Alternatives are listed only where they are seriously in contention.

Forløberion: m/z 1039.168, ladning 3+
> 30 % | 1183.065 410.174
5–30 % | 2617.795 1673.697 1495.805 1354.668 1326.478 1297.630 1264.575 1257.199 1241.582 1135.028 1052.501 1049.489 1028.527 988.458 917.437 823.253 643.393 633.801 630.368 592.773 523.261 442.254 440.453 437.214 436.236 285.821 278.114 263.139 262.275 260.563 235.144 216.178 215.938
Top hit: YVM[+15.9949]ILDPGISSSQPEGSYWPFDEGLRR [weak, 60%]
Precursor neutral mass: 3114.482 Da
Peak labels: a2 (235.144), b2 (263.139), b3 (410.174), b4 (523.261), y5 (630.368), y18 2+ (1049.489), y21 2+ (1183.065)

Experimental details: This sample is of Sparus aurata origin. Sample conditions: material: liver; trial: overcrowding; time: 54 days. Digested with trypsin. The peptides were measured on Q Exactive.